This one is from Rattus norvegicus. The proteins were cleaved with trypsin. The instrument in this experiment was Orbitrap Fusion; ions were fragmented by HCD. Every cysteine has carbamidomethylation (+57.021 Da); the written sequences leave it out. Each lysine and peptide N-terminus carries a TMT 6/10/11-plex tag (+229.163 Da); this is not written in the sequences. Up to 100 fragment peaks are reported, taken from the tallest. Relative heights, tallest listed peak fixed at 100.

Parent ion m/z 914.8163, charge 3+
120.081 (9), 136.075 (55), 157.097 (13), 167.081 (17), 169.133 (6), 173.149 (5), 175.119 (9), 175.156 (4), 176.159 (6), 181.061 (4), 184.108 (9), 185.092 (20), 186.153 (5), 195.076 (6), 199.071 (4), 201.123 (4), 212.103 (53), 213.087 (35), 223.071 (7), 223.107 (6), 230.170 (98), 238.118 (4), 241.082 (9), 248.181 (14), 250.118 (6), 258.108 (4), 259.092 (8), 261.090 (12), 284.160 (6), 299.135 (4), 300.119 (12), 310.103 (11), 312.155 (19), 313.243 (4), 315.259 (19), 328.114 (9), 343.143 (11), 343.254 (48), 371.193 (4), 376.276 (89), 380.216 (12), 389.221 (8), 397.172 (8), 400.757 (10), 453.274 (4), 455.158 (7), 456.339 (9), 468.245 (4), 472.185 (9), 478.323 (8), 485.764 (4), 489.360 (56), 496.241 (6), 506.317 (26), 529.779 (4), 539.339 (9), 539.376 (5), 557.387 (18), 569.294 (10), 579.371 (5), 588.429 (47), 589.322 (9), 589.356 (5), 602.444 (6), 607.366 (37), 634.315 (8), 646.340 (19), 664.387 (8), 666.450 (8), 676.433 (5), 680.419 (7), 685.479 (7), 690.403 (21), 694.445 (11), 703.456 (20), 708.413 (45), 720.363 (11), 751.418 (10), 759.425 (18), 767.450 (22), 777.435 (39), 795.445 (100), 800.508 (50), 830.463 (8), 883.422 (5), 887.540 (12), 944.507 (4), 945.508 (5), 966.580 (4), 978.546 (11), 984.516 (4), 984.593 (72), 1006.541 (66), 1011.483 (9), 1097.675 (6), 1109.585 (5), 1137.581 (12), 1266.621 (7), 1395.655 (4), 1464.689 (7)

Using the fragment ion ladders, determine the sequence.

The 3+ precursor at m/z 914.8163 corresponds to a neutral mass of 2741.427 Da.

y series from the C-terminal end, starting value H2O + H+ (19.018):
y1 376.276: +357.258 = K(+229.16)
y2 489.360: +113.084 = L/I
y3 588.429: +99.069 = V
y4 703.456: +115.027 = D
y5 800.508: +97.052 = P
y6 887.540: +87.032 = S
y7 984.593: +97.053 = P
y8 1097.675: +113.082 = L/I
End of the y ladder to MH+: 1644.76 = a gap (residues unknown)

b ladder from the N-terminus, baseline proton = 1.007:
b1 343.254: +342.247 = L/I with the terminal +229.16
b2 506.317: +163.063 = Y
b3 607.366: +101.049 = T
b4 708.413: +101.047 = T
b5 795.445: +87.032 = S
b7 1006.541: +211.096 = possibly N + P (order not shown)
b8 1137.581: +131.040 = M
b9 1266.621: +129.040 = E
b10 1395.655: +129.034 = E

From b 1395.655, y 1097.675 and the neutral mass: 250.11 = possibly S + Y (order not shown)

Putting the steps together: LYTTS[gap 211.096]MEE[gap 250.11]LPSPDVLK. This is not a full sequence. Leu and Ile weigh the same, so both are written L.

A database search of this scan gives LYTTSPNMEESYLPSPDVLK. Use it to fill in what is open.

- PN: calculated 211.096, observed 211.096
- SY: calculated 250.095, observed 250.11
Total: 2741.424 Da calculated, 2741.427 Da from the precursor.

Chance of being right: 0.99
Peak annotations:
376.276	y1
489.360	y2
588.429	y3
703.456	y4
800.508	y5
400.757	y5²⁺
887.540	y6
984.593	y7
1097.675	y8
343.254	b1
506.317	b2
607.366	b3
708.413	b4
795.445	b5
1006.541	b7
1137.581	b8
1266.621	b9
1395.655	b10
966.580	y7-H2O
589.356	b3-H2O
690.403	b4-H2O
777.435	b5-H2O
1464.689	b11-H2O
315.259	a1
478.323	a2
579.371	a3
680.419	a4
767.450	a5
978.546	a7
1109.585	a8
157.097	int. SP-CO
167.081	int. SP-H2O
184.108	int. PN-CO
185.092	int. SP
212.103	int. PN
213.087	int. PD
241.082	int. EE-H2O
259.092	int. EE
261.090	int. ME
299.135	int. SPN
300.119	int. SPD
312.155	int. PDV
343.143	int. PNM
397.172	int. PSPD
472.185	int. PNME
496.241	int. PSPDV
136.075	imm(Y)
230.170	cleaved tag